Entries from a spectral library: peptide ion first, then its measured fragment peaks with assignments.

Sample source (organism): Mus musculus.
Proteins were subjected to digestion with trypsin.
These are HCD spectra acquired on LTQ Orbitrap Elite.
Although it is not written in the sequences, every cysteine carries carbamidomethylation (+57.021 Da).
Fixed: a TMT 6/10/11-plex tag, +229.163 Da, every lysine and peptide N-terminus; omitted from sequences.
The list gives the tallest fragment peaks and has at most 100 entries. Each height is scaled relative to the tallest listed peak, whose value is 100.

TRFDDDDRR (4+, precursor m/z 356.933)
782.296	2
774.306	3 y6-NH3
732.393	3 b4-NH3
707.320	2
659.275	4 y5-NH3
635.221	3
617.363	3 b3-NH3
592.292	3
547.751	3 b7^2+
544.249	5 y4-NH3
520.194	2
517.203	2
490.239	13 b6^2+
474.695	4
470.294	15 b2-NH3
469.703	9 y7^2+
454.247	5
445.298	4
442.298	6
432.725	15 b5^2+
429.222	11 y3-NH3
423.540	4
423.200	2
412.751	2
412.196	2
405.174	5
402.179	2
396.733	9
396.168	11 y6^2+
387.655	2 y6-NH3^2+
386.216	2
375.211	20 b4^2+
348.245	22
345.687	2
339.218	7
338.655	14 y5^2+
331.220	13 b1
330.234	3
330.144	2 y5-NH3^2+
326.705	2
326.213	3
324.180	3
314.194	15 y2-NH3
313.208	3 y2-H2O
303.701	3
303.224	5 a1
297.167	4
290.147	18
289.200	4
287.192	3
287.008	12
285.010	3
281.141	21 y4^2+
274.176	6
273.122	2
272.628	4 y4-NH3^2+
272.172	8
272.137	4 y4-H2O^2+
271.188	2
263.103	3 int. FD
259.157	3
255.145	2
255.110	9
248.181	17
244.164	14 b2^2+
241.130	6
231.062	5 int. DD
230.171	27 tag ion
223.628	100 y3^2+
215.114	15 y3-NH3^2+
214.623	2 y3-H2O^2+
206.110	3
203.067	4 int. DD-CO
202.617	5
194.104	6
193.120	6
188.160	3
185.105	5
185.056	5
176.587	9
175.119	65 y1
171.107	3
166.114	59 y2^2+
164.093	4
158.093	8 y1-NH3
158.056	2
157.601	2 y2-NH3^2+
157.109	4 y1-H2O
144.066	3
140.082	3
136.590	10
134.077	3
132.070	3
120.081	67 immonium F
116.071	8
115.087	14
114.103	3
113.071	6
112.087	30 immonium R-NH3
110.071	9
Estimated confidence: firm